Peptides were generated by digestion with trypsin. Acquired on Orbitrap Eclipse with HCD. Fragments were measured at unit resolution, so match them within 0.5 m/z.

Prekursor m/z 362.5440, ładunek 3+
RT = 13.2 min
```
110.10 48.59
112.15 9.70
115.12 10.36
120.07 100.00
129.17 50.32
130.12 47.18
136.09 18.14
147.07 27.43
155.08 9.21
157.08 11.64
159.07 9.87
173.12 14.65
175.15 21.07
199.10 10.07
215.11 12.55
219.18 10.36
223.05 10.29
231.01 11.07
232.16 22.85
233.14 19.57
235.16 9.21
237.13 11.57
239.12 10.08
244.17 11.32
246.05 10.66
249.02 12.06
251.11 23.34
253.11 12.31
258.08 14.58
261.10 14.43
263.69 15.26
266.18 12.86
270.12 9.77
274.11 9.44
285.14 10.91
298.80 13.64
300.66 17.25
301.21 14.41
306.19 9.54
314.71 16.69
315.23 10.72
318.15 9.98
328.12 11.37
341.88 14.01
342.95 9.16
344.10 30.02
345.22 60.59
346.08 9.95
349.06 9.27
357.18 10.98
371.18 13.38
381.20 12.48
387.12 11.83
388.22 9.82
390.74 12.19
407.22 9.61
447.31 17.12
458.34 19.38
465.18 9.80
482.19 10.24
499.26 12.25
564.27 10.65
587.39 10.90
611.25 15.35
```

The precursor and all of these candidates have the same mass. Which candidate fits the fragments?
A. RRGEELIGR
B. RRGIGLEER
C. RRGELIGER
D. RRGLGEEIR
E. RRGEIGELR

Pick A, RRGEELIGR. b and y ions that find a matching peak: 12 for A, 5 for B, 7 for C, 5 for D and 7 for E.

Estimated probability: 99%
Explained peaks:
175.15	y1
232.16	y2
345.22	y3
458.34	y4
587.39	y5
499.26	b4
314.71	b5^2
371.18	b6^2
129.17	a1
157.08	y1-H2O or b2^2